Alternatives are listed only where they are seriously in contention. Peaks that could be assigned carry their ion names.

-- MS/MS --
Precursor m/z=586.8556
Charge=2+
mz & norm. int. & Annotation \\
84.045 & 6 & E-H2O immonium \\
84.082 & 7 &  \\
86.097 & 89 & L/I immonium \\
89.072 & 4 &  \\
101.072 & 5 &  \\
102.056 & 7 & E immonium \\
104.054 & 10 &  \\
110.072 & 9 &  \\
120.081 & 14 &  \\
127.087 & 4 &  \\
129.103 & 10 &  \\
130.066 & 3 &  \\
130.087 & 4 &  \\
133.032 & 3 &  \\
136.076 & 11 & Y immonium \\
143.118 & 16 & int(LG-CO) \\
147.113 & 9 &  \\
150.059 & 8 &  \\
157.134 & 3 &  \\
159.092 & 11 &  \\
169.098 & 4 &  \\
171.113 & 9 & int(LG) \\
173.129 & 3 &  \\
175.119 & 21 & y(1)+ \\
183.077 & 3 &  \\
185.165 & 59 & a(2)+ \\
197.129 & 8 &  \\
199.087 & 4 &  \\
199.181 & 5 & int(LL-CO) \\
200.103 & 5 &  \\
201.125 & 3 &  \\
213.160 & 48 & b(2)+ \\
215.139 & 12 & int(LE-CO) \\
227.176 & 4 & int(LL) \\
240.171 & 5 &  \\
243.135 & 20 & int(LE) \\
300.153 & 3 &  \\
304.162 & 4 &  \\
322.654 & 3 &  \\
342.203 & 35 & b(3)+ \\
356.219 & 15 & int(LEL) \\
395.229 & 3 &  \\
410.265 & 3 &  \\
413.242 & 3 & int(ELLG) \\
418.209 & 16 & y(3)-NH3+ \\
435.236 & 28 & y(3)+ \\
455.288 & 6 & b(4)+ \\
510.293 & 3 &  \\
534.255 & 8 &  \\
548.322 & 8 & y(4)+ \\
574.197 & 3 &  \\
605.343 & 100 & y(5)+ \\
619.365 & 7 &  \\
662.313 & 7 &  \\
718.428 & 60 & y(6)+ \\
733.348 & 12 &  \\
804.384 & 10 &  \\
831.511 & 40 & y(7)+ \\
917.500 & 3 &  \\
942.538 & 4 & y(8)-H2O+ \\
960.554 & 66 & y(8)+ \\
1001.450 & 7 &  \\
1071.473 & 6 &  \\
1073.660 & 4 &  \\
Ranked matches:
#1 VLELLGLPYR | 0.99
PTMs: none | Formula: C56H93N13O14 | Calculated monoisotopic mass: 1171.6965 Da | Intensity explained: 75% | Backbone bonds with an ion: 7 of 9 | Protein match: Serine--tRNA ligase (serS, A0A7H8UIK7) | Organism: Enterobacter cloacae | Residues the ladder does not order: V1-L2, P8-Y9

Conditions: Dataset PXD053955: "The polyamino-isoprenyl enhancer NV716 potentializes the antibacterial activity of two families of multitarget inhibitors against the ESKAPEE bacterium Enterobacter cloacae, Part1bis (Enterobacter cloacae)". Species: Enterobacter cloacae. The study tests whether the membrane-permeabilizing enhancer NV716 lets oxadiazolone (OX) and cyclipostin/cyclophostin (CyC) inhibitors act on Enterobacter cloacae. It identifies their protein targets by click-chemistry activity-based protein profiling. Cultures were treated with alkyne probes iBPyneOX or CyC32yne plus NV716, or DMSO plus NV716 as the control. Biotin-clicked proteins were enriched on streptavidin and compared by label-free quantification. Conditions of this sample: strain: ATCC 23355; material: cell lysate; extract: streptavidin enrichment of click-labelled proteins. The protease used was trypsin. Instrument: Q Exactive Plus. Fragment peaks have been charge-reduced to 1+ wherever their charge could be determined.